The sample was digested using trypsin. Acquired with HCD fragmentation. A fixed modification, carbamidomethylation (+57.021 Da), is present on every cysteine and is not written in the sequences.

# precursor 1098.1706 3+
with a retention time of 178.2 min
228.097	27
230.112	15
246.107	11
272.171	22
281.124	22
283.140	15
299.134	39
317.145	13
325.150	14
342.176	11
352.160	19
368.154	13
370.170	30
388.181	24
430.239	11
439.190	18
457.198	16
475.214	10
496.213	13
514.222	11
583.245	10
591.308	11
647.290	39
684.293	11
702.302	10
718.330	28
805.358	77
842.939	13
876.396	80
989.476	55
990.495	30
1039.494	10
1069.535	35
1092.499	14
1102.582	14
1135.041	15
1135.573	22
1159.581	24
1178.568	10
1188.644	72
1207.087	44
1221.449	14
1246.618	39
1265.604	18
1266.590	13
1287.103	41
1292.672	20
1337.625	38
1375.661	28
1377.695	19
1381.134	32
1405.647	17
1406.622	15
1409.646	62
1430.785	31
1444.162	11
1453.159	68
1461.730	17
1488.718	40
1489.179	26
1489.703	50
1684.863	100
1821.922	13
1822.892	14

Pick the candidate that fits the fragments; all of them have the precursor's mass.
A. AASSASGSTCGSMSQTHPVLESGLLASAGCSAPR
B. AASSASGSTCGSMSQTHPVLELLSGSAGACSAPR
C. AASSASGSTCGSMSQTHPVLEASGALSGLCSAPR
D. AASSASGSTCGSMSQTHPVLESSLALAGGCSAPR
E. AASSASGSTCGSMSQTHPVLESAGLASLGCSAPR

Which one? A, AASSASGSTCGSMSQTHPVLESGLLASAGCSAPR. The number of matched b and y ions is 25 for A, 23 for B, 21 for C, 23 for D and 23 for E.

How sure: 99%
Annotated peaks: [(228.097, "internal ASS-H2O"), (230.112, "b_3"), (246.107, "internal ASS"), (272.171, "y_2"), (299.134, "b_4-H2O"), (317.145, "b_4"), (370.170, "b_5-H2O"), (388.181, "b_5"), (430.239, "y_4"), (457.198, "b_6-H2O"), (475.214, "b_6"), (514.222, "b_7-H2O"), (647.290, "y_6"), (702.302, "b_9-H2O"), (718.330, "y_7"), (805.358, "y_8"), (842.939, "y_17++"), (876.396, "y_9"), (989.476, "y_10"), (1069.535, "y_21++"), (1092.499, "precursor-NH3+++"), (1159.581, "y_12"), (1178.568, "y_23++"), (1207.087, "y_24++"), (1246.618, "y_13"), (1287.103, "y_25++"), (1337.625, "y_26++"), (1375.661, "y_14"), (1381.134, "y_27++"), (1409.646, "y_28++"), (1444.162, "y_29-H2O++"), (1453.159, "y_29++"), (1684.863, "y_17"), (1821.922, "y_18")]